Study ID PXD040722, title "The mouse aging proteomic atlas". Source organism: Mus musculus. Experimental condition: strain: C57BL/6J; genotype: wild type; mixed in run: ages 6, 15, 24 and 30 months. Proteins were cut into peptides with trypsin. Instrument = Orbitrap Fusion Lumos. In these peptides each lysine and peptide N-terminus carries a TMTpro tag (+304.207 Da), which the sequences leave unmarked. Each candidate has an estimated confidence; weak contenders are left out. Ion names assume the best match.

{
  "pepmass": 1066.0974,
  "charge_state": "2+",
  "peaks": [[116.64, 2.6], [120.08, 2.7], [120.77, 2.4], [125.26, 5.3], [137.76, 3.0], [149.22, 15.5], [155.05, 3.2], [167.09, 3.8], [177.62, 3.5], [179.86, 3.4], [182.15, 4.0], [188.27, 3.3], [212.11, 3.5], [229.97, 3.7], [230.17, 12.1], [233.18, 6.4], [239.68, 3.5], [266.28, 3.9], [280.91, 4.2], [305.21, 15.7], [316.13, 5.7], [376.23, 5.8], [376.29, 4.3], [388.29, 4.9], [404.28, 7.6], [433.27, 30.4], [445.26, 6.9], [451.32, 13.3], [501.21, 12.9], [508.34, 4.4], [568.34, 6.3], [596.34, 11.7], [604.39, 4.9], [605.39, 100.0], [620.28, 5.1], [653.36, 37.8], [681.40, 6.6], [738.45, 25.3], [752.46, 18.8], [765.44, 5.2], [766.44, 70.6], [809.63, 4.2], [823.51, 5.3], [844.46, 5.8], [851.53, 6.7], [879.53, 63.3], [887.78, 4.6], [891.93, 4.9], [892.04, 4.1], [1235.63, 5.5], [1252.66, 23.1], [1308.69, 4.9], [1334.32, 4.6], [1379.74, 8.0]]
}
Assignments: y1 +K = 451.32, y2 +G = 508.34, y3 +P = 605.39, y4 +F = 752.46, y5 +A = 823.51, y8 +PW[Dioxidation]N = 1252.66, b1 +Q = 433.27, b2 +Y = 596.34, b3 +G = 653.36, b4 +I = 766.44, b5 +I = 879.53, b8 +PW[Dioxidation]N = 1308.69, b9 +A = 1379.74, y8-NH3 = 1235.63, a2 = 568.34, a4 = 738.45, a5 = 851.53, int. PW[Dioxidation] = 316.13, int. PW[Dioxidation]NA = 501.21, imm F = 120.08, cleaved tag = 305.21
Best candidate: QYGIIPW[Dioxidation]NAFPGK [85%]
PTMs: dioxidation on W7 | Chemical formula: C89[13C]14H153N19[15N]4O25 | Intensity explained: 74% | Protein match: Neuronal membrane glycoprotein M6-b (Gpm6b, P35803) | Organism: Mus musculus | Precursor neutral mass: 2130.180 Da